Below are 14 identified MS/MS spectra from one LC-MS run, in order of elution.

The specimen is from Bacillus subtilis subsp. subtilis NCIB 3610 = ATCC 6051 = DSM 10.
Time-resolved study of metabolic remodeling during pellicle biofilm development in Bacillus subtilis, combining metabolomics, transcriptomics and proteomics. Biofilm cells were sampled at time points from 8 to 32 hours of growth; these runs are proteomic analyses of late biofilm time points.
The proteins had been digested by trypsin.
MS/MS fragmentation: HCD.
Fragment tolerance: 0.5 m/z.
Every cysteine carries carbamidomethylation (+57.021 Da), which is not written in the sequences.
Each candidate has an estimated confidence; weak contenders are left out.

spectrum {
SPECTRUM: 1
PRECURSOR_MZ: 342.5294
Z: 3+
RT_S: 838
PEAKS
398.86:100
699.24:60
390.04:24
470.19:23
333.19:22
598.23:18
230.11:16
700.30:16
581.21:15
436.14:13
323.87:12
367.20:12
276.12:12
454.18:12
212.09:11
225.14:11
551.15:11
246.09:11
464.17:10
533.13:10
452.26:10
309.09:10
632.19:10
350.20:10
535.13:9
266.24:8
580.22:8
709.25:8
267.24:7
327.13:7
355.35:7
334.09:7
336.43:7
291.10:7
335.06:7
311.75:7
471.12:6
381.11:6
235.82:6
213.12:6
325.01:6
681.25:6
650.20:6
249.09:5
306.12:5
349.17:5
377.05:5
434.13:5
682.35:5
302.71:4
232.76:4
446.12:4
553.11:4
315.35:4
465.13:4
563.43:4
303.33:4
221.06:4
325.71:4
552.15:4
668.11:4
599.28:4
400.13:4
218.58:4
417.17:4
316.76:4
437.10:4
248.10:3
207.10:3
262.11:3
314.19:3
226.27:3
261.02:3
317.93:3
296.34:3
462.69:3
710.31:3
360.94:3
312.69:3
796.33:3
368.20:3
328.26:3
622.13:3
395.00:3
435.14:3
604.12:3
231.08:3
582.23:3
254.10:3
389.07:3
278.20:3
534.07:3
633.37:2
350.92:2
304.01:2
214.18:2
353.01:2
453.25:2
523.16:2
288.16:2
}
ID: TKPTQHSVK - confident, 99%
Modified residues: none; Calculated mass: 1024.5665 Da; Bonds covered: 6 of 8
Fragment matches: y2 +VK at 246.09, y3 +S at 333.19, y4 +H at 470.19, y5 +Q at 598.23, y6 +T at 699.24, y6 2+ at 350.20, y7 +P at 796.33, y7 2+ at 398.86, y7 3+ at 266.24, b2 +TK at 230.11, b3 +P at 327.13, y5-NH3 at 581.21, b2-H2O at 212.09, b3-H2O or y8 3+ at 309.09, y4 M+1 at 471.12, y5-NH3 M+1 at 582.23, y5 M+1 at 599.28, y6 M+1 at 700.30

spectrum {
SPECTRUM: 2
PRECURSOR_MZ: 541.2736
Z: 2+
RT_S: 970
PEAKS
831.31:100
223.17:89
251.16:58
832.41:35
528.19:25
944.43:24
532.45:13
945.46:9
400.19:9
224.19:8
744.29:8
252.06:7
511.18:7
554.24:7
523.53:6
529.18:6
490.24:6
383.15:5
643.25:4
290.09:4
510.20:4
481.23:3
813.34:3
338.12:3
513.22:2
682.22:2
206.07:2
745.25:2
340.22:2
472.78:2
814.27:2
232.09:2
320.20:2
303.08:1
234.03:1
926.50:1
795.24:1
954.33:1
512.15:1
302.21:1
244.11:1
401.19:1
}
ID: HISTDQPAGR - confident, 99%
Modified residues: none; Calculated mass: 1080.5312 Da; Bonds covered: 8 of 9
Fragment matches: y2 +GR at 232.09, y3 +A at 303.08, y4 +P at 400.19, y5 +Q at 528.19, y6 +D at 643.25, y7 +T at 744.29, y8 +S at 831.31, y9 +I at 944.43, b2 +HI at 251.16, b3 +S at 338.12, b5 +TD at 554.24, b6 +Q at 682.22, y4-NH3 at 383.15, y5-H2O at 510.20, y5-NH3 at 511.18, y8-H2O at 813.34, a2 at 223.17, p-H2O 2+ at 532.45, y4 M+1 at 401.19, y5-NH3 M+1 at 512.15, y5 M+1 at 529.18, y7 M+1 at 745.25, y8 M+1 at 832.41, y9 M+1 at 945.46

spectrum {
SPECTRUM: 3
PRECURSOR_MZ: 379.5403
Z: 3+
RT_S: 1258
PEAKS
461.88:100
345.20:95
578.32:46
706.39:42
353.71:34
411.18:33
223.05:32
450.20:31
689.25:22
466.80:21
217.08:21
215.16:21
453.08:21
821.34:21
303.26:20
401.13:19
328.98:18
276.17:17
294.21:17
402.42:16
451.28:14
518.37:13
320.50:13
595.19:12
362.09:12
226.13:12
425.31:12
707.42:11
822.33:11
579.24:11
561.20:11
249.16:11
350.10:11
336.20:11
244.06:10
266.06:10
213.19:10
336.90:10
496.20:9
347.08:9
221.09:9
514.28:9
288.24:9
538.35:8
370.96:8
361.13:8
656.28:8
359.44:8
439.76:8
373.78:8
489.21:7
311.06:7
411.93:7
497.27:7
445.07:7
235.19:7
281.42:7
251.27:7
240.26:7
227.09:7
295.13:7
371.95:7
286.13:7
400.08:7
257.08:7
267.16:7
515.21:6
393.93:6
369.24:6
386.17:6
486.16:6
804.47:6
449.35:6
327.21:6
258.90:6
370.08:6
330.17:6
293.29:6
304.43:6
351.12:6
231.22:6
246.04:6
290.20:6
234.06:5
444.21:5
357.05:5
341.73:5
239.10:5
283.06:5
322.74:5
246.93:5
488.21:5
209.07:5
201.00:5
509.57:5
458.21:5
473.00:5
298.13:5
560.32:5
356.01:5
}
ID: TLTDQQFKR - confident, 99%
Modified residues: none; Calculated mass: 1135.5986 Da; Bonds covered: 7 of 8
Fragment matches: y2 +KR at 303.26, y3 +F at 450.20, y4 +Q at 578.32, y5 +Q at 706.39, y5 2+ at 353.71, y6 +D at 821.34, y6 2+ at 411.18, y7 2+ +T at 461.88, y8 2+ +L at 518.37, b2 +TL at 215.16, b3-H2O at 298.13, a3 at 288.24, y4 M+1 at 579.24, y5 M+1 at 707.42, y6 M+1 at 822.33

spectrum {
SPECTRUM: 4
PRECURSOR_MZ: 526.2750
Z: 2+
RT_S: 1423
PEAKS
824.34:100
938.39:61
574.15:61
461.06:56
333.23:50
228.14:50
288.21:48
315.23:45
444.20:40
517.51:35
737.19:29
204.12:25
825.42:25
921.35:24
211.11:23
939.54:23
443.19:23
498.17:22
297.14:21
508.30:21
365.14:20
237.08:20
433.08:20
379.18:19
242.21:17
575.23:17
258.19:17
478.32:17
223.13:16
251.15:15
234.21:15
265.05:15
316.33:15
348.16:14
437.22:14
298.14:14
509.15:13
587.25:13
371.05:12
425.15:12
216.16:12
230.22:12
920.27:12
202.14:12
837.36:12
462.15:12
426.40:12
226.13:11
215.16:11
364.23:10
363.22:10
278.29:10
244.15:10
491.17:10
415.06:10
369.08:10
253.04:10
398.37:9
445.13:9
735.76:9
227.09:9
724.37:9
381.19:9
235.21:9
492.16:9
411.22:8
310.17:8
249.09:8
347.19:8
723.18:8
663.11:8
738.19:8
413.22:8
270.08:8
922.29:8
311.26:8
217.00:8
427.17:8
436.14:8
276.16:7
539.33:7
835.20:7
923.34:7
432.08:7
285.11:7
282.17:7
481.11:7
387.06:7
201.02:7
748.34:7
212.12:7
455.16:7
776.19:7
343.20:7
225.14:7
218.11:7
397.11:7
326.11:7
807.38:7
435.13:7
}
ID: INSYLQEGK - confident, 99%
Modified residues: none; Calculated mass: 1050.5346 Da; Bonds covered: 7 of 8
Fragment matches: y2 +GK at 204.12, y3 +E at 333.23, y4 +Q at 461.06, y5 +L at 574.15, y6 +Y at 737.19, y7 +S at 824.34, y8 +N at 938.39, b2 +IN at 228.14, b3 +S at 315.23, y7-NH3 at 807.38, b2-NH3 at 211.11, b3-H2O at 297.14, p-H2O 2+ at 517.51, y4 M+1 at 462.15, y5 M+1 at 575.23, y6 M+1 at 738.19, y7 M+1 at 825.42, y8 M+1 at 939.54

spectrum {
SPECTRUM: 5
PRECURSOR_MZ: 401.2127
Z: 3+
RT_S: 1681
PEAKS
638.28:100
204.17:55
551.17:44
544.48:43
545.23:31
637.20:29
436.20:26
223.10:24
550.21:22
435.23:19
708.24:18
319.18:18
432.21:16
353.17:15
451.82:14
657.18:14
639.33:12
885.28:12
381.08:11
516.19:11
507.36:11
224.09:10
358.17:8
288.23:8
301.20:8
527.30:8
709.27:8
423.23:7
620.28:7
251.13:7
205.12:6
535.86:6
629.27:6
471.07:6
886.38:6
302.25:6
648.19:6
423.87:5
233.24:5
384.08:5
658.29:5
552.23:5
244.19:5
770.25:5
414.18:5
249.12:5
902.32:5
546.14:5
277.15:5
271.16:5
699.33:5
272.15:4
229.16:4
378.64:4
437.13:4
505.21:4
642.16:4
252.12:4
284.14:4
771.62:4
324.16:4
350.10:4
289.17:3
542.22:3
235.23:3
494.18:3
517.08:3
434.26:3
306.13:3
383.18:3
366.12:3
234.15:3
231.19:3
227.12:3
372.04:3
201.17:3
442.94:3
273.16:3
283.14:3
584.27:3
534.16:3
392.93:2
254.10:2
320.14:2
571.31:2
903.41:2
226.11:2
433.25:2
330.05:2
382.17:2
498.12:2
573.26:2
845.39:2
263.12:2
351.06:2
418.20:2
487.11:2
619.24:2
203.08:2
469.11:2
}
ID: IGEGHYILDGK - confident, 99%
Modified residues: none; Calculated mass: 1200.6139 Da; Bonds covered: 9 of 10
Fragment matches: y2 +GK at 204.17, y3 +D at 319.18, y4 +L at 432.21, y5 +I at 545.23, y6 +Y at 708.24, y7 +H at 845.39, y8 +G at 902.32, y8 2+ at 451.82, y9 2+ +E at 516.19, y10 2+ +G at 544.48, b5 at 494.18, b6 +Y at 657.18, b7 +I at 770.25, y9-H2O 2+ at 507.36, y4 M+1 at 433.25, y5 M+1 at 546.14, b6 M+1 at 658.29, y6 M+1 at 709.27, y8 M+1 at 903.41

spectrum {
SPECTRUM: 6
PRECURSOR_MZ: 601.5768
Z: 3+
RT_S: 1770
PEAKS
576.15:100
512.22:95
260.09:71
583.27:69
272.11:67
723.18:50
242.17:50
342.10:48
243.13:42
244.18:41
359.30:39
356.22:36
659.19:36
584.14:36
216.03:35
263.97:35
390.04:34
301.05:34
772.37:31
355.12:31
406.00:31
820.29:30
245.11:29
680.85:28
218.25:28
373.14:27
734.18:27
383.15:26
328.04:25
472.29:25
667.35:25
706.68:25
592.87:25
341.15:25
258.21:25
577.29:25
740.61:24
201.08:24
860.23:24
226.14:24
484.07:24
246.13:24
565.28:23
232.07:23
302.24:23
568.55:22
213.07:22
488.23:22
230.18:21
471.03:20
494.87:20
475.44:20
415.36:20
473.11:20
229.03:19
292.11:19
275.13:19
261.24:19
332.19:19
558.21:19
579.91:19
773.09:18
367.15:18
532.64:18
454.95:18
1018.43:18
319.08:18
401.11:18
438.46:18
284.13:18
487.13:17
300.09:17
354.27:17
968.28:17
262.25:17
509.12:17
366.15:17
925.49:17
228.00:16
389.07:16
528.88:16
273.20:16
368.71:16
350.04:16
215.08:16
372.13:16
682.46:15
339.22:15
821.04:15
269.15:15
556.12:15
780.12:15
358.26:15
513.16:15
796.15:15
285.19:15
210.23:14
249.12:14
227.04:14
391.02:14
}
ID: VCMNCDYHFPM[Oxidation]NAK - confident, 99%
Modified residues: oxidation on M11; Calculated mass: 1801.7045 Da; Bonds covered: 8 of 13
Fragment matches: y2 +AK at 218.25, y3 +N at 332.19, y5 +PM[Oxidation] at 576.15, y6 +F at 723.18, y7 +H at 860.23, y8 2+ +Y at 512.22, y8 3+ at 342.10, y11 2+ +NCD at 706.68, y12 2+ +M at 772.37, b2 +VC at 260.09, b6 at 780.12, b7 2+ +Y at 472.29, b4-H2O at 487.13, a2 at 232.07, y5 M+1 at 577.29

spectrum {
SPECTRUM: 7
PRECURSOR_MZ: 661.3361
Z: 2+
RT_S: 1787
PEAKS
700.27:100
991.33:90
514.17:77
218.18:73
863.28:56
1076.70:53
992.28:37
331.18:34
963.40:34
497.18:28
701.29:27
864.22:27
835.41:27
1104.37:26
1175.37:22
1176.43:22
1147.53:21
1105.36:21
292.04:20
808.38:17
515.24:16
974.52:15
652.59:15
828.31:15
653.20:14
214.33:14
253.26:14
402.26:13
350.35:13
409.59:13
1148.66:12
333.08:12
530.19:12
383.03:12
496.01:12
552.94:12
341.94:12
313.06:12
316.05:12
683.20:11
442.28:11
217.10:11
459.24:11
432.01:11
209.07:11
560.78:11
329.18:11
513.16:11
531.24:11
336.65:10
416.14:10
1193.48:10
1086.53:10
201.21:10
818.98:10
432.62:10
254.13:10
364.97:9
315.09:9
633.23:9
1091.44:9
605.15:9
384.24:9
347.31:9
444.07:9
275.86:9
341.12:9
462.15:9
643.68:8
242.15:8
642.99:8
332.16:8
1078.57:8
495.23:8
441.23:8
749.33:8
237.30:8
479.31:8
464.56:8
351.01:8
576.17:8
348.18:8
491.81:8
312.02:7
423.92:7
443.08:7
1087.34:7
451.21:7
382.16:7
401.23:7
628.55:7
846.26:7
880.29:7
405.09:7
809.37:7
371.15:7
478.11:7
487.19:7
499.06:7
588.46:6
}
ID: RNQDWYQLAK - confident, 99%
Modified residues: none; Calculated mass: 1320.6575 Da; Bonds covered: 6 of 9
Fragment matches: y2 +AK at 218.18, y3 +L at 331.18, y4 +Q at 459.24, y6 +WY at 808.38, y7 2+ +D at 462.15, b4 at 514.17, b5 +W at 700.27, b6 +Y at 863.28, b7 +Q at 991.33, b8 +L at 1104.37, y4-H2O at 441.23, b3-NH3 at 382.16, b4-NH3 at 497.18, b5-NH3 at 683.20, b6-NH3 at 846.26, b8-H2O at 1086.53, a3 at 371.15, a7 at 963.40, y9-H2O or a9 at 1147.53, b4 M+1 at 515.24, b5 M+1 at 701.29, y6 M+1 at 809.37, b6 M+1 at 864.22, b7 M+1 at 992.28, b8 M+1 at 1105.36

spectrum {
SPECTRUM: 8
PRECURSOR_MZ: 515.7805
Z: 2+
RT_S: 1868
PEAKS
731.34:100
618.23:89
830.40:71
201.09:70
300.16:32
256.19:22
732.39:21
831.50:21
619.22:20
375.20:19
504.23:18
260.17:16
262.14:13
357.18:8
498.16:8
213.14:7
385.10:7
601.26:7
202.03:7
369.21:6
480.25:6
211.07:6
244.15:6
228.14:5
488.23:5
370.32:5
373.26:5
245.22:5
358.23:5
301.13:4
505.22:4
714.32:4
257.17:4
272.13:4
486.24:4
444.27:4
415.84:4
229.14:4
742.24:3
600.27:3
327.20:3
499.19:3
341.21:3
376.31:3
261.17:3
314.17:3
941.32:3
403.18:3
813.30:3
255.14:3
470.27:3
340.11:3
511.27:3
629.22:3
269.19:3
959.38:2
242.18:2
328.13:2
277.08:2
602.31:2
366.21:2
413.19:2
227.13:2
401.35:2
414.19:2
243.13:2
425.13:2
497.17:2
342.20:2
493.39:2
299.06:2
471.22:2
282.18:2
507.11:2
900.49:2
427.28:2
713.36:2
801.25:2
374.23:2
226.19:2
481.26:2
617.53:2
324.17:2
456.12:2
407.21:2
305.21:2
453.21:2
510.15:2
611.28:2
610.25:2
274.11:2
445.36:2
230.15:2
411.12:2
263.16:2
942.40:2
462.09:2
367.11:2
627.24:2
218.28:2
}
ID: AEVLNELSR - confident, 99%
Modified residues: none; Calculated mass: 1029.5455 Da; Bonds covered: 6 of 8
Fragment matches: y2 +SR at 262.14, y3 +L at 375.20, y4 +E at 504.23, y5 +N at 618.23, y6 +L at 731.34, y7 +V at 830.40, b2 +AE at 201.09, b3 +V at 300.16, b4 +L at 413.19, y4-H2O at 486.24, y5-H2O at 600.27, y5-NH3 at 601.26, y6-NH3 at 714.32, a3 at 272.13, y3-H2O or y6-H2O 2+ at 357.18, y3 M+1 at 376.31, y4 M+1 at 505.22, y5-NH3 M+1 at 602.31, y5 M+1 at 619.22, y6 M+1 at 732.39, y7 M+1 at 831.50

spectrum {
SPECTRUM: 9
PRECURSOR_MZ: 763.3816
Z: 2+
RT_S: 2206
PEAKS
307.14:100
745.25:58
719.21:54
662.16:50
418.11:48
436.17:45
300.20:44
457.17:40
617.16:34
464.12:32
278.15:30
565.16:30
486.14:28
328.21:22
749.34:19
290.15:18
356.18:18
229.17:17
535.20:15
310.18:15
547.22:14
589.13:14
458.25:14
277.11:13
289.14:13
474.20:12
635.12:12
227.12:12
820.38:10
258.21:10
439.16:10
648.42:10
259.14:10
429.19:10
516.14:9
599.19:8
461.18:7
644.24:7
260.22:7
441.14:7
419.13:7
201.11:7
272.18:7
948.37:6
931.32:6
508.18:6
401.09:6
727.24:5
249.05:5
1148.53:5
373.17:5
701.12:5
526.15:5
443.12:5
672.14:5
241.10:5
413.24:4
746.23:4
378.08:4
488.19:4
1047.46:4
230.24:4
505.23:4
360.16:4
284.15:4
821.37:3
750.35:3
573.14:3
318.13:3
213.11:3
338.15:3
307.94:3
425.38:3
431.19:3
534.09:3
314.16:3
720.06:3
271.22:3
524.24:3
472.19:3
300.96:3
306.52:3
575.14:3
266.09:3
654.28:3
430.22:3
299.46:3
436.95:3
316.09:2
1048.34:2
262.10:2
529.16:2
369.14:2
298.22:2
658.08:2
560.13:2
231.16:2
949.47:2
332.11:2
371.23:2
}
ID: M[Oxidation]ETTVQAPFSGTIK - fairly confident, 90%
Modified residues: oxidation on M1; Calculated mass: 1524.7494 Da; Bonds covered: 8 of 13
Fragment matches: y4 at 418.11, y5 +S at 505.23, y7 +PF at 749.34, y8 +A at 820.38, y9 +Q at 948.37, y10 +V at 1047.46, b2 +M[Oxidation]E at 277.11, b3 +T at 378.08, y5-NH3 at 488.19, b3-H2O at 360.16, b4-H2O at 461.18, b5-H2O at 560.13, a2 at 249.05, y4 M+1 at 419.13, y7 M+1 at 750.35, y8 M+1 at 821.37, y9 M+1 at 949.47, y10 M+1 at 1048.34

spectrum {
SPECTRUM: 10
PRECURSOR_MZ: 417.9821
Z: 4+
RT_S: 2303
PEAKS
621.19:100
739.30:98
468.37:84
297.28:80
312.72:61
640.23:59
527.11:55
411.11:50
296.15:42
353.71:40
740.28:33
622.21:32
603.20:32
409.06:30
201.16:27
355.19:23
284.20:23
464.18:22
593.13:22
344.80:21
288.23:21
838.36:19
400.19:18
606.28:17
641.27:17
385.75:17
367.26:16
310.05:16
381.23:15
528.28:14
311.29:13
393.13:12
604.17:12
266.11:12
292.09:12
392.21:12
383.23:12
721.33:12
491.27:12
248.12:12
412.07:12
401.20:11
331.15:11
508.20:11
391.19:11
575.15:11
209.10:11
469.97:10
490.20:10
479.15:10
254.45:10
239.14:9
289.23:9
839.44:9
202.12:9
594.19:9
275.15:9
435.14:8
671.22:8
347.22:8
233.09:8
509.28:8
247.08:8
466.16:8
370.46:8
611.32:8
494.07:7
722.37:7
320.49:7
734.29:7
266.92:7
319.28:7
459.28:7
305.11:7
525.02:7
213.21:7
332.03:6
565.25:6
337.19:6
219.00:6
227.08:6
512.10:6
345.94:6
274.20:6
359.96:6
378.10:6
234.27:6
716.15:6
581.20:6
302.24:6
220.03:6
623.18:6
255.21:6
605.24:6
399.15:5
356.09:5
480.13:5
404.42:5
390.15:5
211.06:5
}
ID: GDHTPIIPVVIGDAHK - confident, 99%
Modified residues: none; Calculated mass: 1667.8995 Da; Bonds covered: 10 of 15
Fragment matches: y2 +HK at 284.20, y3 +A at 355.19, y5 +GD at 527.11, y6 +I at 640.23, y7 +V at 739.30, y8 +V at 838.36, y9 2+ +P at 468.37, y9 3+ at 312.72, b3 +GDH at 310.05, b4 +T at 411.11, b6 +PI at 621.19, b7 +I at 734.29, y2-H2O at 266.11, y7-H2O at 721.33, b6-H2O at 603.20, y3 M+1 at 356.09, b4 M+1 at 412.07, y5 M+1 at 528.28, b6-H2O M+1 at 604.17, b6 M+1 at 622.21, y6 M+1 at 641.27, y7 M+1 at 740.28, y8 M+1 at 839.44

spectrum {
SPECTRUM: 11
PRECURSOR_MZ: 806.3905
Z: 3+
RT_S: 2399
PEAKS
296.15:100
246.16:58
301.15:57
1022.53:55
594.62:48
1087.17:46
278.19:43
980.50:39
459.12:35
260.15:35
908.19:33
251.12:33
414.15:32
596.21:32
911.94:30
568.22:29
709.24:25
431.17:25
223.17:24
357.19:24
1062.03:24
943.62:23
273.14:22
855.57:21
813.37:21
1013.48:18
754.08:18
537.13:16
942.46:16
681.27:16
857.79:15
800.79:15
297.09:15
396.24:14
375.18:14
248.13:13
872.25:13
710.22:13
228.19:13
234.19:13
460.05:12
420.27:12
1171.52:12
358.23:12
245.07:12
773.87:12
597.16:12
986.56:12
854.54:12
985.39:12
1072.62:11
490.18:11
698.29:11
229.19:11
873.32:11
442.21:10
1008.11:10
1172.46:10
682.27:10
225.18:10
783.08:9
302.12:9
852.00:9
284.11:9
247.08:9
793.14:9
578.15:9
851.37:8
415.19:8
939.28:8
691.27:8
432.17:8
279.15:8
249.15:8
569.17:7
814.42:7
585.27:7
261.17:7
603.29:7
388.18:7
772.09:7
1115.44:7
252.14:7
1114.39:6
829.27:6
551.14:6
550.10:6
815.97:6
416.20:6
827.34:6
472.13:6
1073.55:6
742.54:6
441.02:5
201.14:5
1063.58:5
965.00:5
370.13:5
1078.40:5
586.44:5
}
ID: ASHYHLYWGDDREALLDEVK - confident, 99%
Modified residues: none; Calculated mass: 2416.1448 Da; Bonds covered: 14 of 19
Fragment matches: y2 +VK at 246.16, y3 +E at 375.18, y4 +D at 490.18, y5 +L at 603.29, y9 at 1072.62, y10 2+ +D at 594.62, y13 2+ +WGD at 773.87, y15 2+ +LY at 911.94, b3 +ASH at 296.15, b4 +Y at 459.12, b5 +H at 596.21, b6 +L at 709.24, b9 +YWG at 1115.44, b13 2+ at 815.97, b14 2+ +A at 851.37, b15 2+ +L at 908.19, y3-H2O at 357.19, y4-H2O at 472.13, b6-H2O at 691.27, a4 at 431.17, a6 at 681.27, a5 or b14 3+ at 568.22, b4 M+1 at 460.05, b5 M+1 at 597.16, b6 M+1 at 710.22, y9 M+1 at 1073.55

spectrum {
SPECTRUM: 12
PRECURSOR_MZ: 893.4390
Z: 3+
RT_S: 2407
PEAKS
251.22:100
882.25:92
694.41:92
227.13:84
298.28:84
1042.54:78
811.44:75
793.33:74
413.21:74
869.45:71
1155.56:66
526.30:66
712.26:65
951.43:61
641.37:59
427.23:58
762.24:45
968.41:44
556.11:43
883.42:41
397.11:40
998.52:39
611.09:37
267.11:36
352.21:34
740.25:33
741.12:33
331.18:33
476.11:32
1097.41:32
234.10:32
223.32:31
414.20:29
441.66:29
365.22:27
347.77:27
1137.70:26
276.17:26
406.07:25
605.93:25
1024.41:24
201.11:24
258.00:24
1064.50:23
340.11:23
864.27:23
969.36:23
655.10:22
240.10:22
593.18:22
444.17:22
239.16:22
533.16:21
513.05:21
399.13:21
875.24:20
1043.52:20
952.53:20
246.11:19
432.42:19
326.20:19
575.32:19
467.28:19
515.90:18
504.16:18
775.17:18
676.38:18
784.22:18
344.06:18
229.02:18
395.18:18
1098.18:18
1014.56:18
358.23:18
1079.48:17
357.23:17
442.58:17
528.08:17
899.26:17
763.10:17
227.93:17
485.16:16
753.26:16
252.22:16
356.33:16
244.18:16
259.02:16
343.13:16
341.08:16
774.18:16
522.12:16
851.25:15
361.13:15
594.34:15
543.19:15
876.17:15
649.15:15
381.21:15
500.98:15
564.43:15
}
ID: IHTSTATVACLPEAEEVEVDIHEK - confident, 99%
Modified residues: only the fixed ones; Calculated mass: 2677.2905 Da; Bonds covered: 14 of 23
Fragment matches: y2 +EK at 276.17, y3 +H at 413.21, y4 +I at 526.30, y5 +D at 641.37, y6 +V at 740.25, y7 +E at 869.45, y8 +V at 968.41, y9 +E at 1097.41, y13 2+ at 762.24, b2 +IH at 251.22, b3 +T at 352.21, b7 at 712.26, b8 +V at 811.44, b10 +AC at 1042.54, b11 +L at 1155.56, y3-H2O at 395.18, y3 M+1 at 414.20, y8 M+1 at 969.36, b10 M+1 at 1043.52

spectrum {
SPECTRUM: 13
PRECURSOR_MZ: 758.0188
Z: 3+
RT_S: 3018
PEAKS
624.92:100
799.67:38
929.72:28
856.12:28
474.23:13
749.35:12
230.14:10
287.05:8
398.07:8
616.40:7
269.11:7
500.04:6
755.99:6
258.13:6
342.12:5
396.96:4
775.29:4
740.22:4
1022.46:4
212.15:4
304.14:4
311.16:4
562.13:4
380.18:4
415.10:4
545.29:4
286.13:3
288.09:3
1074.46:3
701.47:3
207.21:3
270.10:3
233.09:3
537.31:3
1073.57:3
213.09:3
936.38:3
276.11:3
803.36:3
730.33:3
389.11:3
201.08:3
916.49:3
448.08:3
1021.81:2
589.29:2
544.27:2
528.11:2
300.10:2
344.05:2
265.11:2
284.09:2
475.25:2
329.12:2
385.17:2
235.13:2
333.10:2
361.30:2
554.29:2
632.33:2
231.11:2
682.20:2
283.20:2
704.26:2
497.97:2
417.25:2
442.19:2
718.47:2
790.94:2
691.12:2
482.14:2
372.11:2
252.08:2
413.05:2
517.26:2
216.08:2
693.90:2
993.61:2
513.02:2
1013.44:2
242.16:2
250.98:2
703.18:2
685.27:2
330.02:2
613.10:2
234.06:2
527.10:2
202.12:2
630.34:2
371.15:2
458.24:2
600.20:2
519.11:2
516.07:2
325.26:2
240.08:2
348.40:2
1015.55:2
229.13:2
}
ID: DNGQFISFDPNYREDLWR - confident, 99%
Modified residues: none; Calculated mass: 2271.0345 Da; Bonds covered: 10 of 17
Fragment matches: y2 +WR at 361.30, y3 +L at 474.23, y4 +D at 589.29, y9 2+ at 624.92, y11 2+ +FD at 755.99, y12 2+ +S at 799.67, y13 2+ +I at 856.12, y14 2+ +F at 929.72, b2 +DN at 230.14, b3 +G at 287.05, b4 +Q at 415.10, b5 +F at 562.13, b4-NH3 at 398.07, y3 M+1 at 475.25

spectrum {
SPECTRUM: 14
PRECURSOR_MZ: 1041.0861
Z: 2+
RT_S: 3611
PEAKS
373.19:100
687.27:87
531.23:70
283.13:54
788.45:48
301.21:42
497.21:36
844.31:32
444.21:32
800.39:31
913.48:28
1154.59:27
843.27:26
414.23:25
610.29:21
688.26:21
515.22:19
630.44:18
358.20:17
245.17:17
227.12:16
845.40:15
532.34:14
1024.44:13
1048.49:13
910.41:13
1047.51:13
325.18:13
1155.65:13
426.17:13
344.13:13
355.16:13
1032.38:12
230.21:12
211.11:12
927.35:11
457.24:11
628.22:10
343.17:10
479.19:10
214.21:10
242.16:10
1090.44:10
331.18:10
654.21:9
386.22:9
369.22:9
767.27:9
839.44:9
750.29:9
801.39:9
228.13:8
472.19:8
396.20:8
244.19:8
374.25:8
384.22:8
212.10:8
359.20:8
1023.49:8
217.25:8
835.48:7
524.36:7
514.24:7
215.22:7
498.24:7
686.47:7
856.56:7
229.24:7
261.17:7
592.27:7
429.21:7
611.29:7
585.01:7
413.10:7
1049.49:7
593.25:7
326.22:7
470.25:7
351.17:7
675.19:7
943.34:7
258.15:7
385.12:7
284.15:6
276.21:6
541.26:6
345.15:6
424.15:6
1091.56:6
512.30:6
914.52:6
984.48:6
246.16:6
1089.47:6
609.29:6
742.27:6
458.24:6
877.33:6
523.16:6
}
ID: ATQITLNNALQLIGVSAPEK - confident, 99%
Modified residues: none; Calculated mass: 2080.1528 Da; Bonds covered: 15 of 19
Fragment matches: y2 +EK at 276.21, y3 +P at 373.19, y4 +A at 444.21, y5 +S at 531.23, y6 +V at 630.44, y7 +G at 687.27, y8 +I at 800.39, y9 +L at 913.48, y11 +LQ at 1154.59, b3 +ATQ at 301.21, b4 +I at 414.23, b5 +T at 515.22, b6 +L at 628.22, b7 +N at 742.27, b8 +N at 856.56, b9 +A at 927.35, y2-H2O at 258.15, y3-H2O at 355.16, y4-H2O at 426.17, y5-NH3 at 514.24, b3-H2O at 283.13, b4-H2O at 396.20, b5-H2O at 497.21, b6-H2O at 610.29, b8-NH3 at 839.44, b9-NH3 at 910.41, a4 at 386.22, y3 M+1 at 374.25, y5 M+1 at 532.34, y7 M+1 at 688.26, y8 M+1 at 801.39, y9 M+1 at 914.52, y11 M+1 at 1155.65